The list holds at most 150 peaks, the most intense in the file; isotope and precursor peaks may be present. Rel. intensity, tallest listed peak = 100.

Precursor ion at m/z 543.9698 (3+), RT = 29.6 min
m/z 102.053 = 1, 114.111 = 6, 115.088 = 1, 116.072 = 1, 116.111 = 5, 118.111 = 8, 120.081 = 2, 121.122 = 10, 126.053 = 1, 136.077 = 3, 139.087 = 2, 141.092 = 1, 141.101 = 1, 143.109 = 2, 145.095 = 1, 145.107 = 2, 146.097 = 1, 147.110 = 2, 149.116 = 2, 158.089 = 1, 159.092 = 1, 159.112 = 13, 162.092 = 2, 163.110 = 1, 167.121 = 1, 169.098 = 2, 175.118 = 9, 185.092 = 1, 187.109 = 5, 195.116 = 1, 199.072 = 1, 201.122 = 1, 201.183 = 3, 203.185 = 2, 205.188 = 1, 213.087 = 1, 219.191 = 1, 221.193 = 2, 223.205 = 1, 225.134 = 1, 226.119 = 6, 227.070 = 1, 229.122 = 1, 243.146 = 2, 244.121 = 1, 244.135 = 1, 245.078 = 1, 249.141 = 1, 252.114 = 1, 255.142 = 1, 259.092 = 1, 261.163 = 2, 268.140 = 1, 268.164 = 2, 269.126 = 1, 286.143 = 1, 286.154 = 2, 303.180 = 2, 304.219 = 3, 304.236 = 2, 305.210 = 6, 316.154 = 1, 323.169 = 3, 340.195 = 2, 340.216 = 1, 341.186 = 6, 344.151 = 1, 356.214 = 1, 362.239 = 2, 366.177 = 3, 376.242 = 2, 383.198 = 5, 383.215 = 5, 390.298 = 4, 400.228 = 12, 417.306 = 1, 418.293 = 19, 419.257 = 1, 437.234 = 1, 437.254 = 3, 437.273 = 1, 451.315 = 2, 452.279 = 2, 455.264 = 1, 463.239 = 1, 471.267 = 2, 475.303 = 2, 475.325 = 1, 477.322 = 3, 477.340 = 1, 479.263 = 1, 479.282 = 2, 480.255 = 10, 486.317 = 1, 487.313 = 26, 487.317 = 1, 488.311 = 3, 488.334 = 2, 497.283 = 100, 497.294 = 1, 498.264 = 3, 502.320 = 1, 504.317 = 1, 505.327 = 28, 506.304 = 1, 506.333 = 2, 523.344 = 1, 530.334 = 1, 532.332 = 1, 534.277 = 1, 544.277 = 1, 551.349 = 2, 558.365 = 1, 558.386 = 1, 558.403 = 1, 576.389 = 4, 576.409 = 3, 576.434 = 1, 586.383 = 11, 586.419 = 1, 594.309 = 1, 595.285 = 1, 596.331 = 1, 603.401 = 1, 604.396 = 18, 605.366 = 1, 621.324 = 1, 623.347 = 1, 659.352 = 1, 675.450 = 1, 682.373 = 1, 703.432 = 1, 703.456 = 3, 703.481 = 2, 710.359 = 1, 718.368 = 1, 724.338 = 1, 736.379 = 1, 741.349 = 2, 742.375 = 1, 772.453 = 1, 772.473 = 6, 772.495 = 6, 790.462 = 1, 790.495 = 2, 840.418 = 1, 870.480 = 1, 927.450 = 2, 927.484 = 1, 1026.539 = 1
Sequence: [iTRAQ8plex]-LSVVSVEDPPQR
Match probability: 99%
PTMs: an iTRAQ 8-plex tag on the N-terminus | Elemental formula: C64[13C]7H120N19[15N]O23 | Theoretical neutral mass: 1628.9040 Da | Bond coverage: 10 of 11 | Organism: Felis catus | Neutral mass: 1628.888 Da | Residues the ladder does not order: E7-D8
Fragment annotation: reporter (114.111), reporter (116.111), reporter (118.111), reporter (121.122), y1-NH3 (158.089), int(SV-CO) (159.112), int(SV-H2O) (169.098), y1 (175.118), int(DP-CO) (185.092), int(SV) (187.109), int(DP) (213.087), int(PQ) (226.119), int(ED) (245.078), y2 (303.180), cleaved tag (305.210), int(PPQ) (323.169), y3-NH3 (383.198), a1 (390.298), y3 (400.228), b1 (418.293), y4-NH3 (480.255), b2-H2O (487.313), y4 (497.283), b2 (505.327), b2 iso1 (506.333), b3-H2O (586.383), y5-NH3 (595.285), b3 (604.396), y6 (741.349), b5 (790.495), y7 (840.418), y8 (927.450)

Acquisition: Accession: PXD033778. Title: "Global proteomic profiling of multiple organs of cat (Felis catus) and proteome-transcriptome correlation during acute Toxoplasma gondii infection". Source organism: Felis catus. The sample: time: 7 days post-infection. The proteins had been digested by trypsin. The data come from TripleTOF 5600.